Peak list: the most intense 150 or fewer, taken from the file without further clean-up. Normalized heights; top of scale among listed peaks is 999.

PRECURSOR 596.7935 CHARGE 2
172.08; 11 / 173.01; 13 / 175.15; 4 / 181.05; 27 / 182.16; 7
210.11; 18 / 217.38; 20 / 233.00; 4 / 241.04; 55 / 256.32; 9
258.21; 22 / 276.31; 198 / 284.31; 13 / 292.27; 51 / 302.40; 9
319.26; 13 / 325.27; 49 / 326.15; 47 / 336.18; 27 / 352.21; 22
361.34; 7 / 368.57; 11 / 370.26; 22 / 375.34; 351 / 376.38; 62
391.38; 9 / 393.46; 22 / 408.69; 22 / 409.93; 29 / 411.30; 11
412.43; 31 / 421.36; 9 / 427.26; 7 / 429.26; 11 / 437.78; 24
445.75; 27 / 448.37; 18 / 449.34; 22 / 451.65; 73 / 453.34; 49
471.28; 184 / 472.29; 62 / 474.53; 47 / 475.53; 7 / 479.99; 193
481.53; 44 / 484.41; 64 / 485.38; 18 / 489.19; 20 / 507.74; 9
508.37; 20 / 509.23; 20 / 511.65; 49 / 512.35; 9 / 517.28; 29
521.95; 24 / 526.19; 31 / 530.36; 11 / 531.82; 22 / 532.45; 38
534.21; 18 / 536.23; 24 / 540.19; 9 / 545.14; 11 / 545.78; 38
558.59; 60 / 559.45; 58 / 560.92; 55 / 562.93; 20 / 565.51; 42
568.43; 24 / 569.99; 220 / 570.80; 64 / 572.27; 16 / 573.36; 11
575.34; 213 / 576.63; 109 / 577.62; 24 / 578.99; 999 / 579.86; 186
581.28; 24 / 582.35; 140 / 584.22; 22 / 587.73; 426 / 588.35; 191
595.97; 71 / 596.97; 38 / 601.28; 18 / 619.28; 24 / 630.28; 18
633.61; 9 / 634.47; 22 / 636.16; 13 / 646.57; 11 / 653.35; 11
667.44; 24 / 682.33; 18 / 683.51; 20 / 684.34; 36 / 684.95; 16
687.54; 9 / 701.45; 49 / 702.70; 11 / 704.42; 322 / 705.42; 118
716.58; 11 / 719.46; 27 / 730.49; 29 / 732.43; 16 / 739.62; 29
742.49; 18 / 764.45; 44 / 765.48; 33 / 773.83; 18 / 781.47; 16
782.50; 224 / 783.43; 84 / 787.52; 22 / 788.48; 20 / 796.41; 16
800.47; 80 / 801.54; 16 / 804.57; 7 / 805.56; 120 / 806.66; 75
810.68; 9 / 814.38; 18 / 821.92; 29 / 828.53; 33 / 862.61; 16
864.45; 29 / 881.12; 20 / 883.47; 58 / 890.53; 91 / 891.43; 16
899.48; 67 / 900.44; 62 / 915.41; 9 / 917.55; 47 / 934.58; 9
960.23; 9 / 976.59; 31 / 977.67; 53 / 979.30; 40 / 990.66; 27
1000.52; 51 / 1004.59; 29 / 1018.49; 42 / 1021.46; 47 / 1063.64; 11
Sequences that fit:
1. ESGNTETVVTR (0.99)
Modifications: none
Molecular formula: C47H81N15O21
Theoretical neutral mass: 1191.5731 Da
Precursor error: -0.6 ppm
Bonds covered: 8 of 10
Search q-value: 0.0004
Neutral mass: 1191.572 Da
Ions assigned: y2-H2O (258.21), y2 (276.31), b4-H2O (370.26), y3 (375.34), y3 iso1 (376.38), b5-H2O (471.28), y4 (474.53), y4 iso1 (475.53), y9-H2O^2 (479.99), y5 (575.34), parent-H2O^2 (587.73), b7-H2O (701.45), y6 (704.42), y6 iso1 (705.42), b7 (719.46), y7-H2O (787.52), b8-H2O (800.47), b8-H2O iso1 (801.54), y7 (805.56), y7 iso1 (806.66), b9-H2O (899.48), b9 (917.55), y9 (976.59), b10-H2O (1000.52), b10 (1018.49)

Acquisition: Species in the dataset: Bathymodiolus thermophilus and Bathymodiolus azoricus. The sample: material: gill tissue. Digestion protease: trypsin. Low-resolution MS/MS; allow 0.5 m/z on fragment masses.